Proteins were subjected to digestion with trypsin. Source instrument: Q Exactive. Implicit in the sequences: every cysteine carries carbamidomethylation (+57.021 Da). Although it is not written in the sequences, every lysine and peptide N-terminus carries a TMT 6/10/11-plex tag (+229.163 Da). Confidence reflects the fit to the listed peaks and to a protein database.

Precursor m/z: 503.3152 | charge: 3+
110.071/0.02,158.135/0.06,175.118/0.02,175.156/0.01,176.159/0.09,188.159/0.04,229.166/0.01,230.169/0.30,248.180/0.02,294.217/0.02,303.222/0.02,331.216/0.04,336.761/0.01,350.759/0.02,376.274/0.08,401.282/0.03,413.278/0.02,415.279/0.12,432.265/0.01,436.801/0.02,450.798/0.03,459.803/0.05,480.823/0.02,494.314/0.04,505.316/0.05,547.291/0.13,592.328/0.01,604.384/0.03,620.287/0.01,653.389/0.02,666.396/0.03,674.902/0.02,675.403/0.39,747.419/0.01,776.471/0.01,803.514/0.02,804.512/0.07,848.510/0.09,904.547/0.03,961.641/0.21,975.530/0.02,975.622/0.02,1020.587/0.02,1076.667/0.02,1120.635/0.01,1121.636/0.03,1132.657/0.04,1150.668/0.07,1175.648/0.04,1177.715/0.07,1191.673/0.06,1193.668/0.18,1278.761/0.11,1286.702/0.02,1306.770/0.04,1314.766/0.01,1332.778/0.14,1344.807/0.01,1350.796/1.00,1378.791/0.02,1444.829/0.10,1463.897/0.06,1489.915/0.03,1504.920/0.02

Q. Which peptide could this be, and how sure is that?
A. TTDKVEK [99%]

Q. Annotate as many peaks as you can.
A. y1 = 376.274; y2 = 505.316; y3 = 604.384; y4 = 961.641; y5 = 1076.667; y6 = 1177.715; b1 = 331.216; b2 = 432.265; b3 = 547.291; b4 = 904.547; b6 = 1132.657; a1 = 303.222; whole tag = 230.169

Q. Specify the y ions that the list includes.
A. y1, y2, y3, y4, y5 and y6.

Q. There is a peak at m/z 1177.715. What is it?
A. The peak at m/z 1177.715 comes from y6, that is, the last 6 residues (TDKVEK), charge 1+.